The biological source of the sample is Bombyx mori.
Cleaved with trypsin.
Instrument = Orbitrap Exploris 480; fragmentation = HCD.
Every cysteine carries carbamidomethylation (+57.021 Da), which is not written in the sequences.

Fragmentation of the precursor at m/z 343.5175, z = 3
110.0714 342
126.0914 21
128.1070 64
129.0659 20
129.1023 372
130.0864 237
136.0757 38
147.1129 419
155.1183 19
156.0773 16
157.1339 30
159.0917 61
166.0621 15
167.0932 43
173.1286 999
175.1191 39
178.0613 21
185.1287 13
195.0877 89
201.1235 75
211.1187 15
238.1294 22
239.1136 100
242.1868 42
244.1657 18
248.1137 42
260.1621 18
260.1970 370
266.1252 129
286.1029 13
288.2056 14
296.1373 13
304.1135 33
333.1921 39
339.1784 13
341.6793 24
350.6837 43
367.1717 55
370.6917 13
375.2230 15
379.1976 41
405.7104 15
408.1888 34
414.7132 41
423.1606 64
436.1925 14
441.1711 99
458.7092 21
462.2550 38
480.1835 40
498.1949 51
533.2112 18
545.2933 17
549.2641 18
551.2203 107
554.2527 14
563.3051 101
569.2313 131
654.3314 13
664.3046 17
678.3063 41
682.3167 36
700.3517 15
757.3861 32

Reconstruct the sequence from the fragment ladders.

At charge 3+, a precursor m/z of 343.5175 gives a neutral mass of 1027.531 Da.

Starting from water plus a proton (19.018), the y series reads from the C-terminus:
y1 147.1129: +128.0951 = K
y2 260.1970: +113.0841 = L/I
y3 375.2230: +115.0260 = D
y4 462.2550: +87.0320 = S
y5 563.3051: +101.0501 = T
y6 700.3517: +137.0466 = H
y7 757.3861: +57.0344 = G
Spacing between the final y ion and MH+: 271.15 = a stretch of undetermined residues

b fragments, read from the N-terminus, starting with one proton (1.007):
b2 201.1235: +200.1162 = a gap (could be L/I + S, or T + V, in either order)
b(n) 654.3314: +453.2079 = a stretch of undetermined residues
Spacing between the final b ion and MH+ minus water: 356.20 = a stretch of undetermined residues

Joining the ladders at b 201.1235 and y 757.3861: 71.04 = A

From these steps alone: (200.1162 Da)AGHTSDLK. I and L are not distinguished.

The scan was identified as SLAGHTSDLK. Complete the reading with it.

SL weighs 200.116, for the gap of 200.1162.
The peptide's calculated mass is 1027.530 Da.

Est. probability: 99%
Identified fragments: [(110.07, "imm(H)"), (129.07, "internal AG"), (129.10, "y1-H2O"), (130.09, "y1-NH3"), (147.11, "y1"), (157.13, "internal LA-CO"), (167.09, "internal GH-CO"), (173.13, "a2"), (185.13, "internal LA"), (195.09, "internal GH"), (201.12, "b2"), (211.12, "internal HT-CO"), (239.11, "internal HT"), (242.19, "y2-H2O"), (244.17, "a3"), (260.20, "y2"), (266.13, "internal AGH"), (286.10, "internal TSD-H2O"), (296.14, "internal GHT"), (304.11, "internal TSD"), (341.68, "y6-H2O++"), (350.68, "y6++"), (367.17, "internal AGHT"), (375.22, "y3"), (379.20, "y7++"), (405.71, "y8-H2O++"), (414.71, "y8++"), (441.17, "internal HTSD"), (462.26, "y4"), (545.29, "y5-H2O"), (563.31, "y5"), (654.33, "b7"), (700.35, "y6"), (757.39, "y7")]